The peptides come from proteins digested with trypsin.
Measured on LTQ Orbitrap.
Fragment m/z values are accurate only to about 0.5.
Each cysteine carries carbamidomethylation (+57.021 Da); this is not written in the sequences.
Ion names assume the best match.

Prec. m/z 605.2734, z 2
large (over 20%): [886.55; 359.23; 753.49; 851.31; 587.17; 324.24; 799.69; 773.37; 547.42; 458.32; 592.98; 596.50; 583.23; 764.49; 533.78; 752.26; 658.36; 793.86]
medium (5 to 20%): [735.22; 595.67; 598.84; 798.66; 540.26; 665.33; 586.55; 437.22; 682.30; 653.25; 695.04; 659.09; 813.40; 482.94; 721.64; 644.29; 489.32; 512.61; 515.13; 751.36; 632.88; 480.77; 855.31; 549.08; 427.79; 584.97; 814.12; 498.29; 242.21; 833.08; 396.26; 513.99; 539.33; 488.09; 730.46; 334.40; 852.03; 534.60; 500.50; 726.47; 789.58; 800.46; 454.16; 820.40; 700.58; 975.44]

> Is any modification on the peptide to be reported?
Yes - phosphorylation on S1.

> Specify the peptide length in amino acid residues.
A total of 11 residues.

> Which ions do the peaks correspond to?
m/z 324.24: b3+
m/z 359.23: y3+
m/z 437.22: b4+
m/z 454.16: b5-H3PO4+
m/z 458.32: y4+
m/z 587.17: y5+
m/z 596.50: p-H2O++
m/z 658.36: y6+
m/z 752.26: b7+
m/z 753.49: b8-H3PO4+
m/z 773.37: y7+
m/z 851.31: b8+
m/z 886.55: y8+

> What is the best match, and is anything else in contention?
1. S(+79.97)GVLDAEVPDK - 99%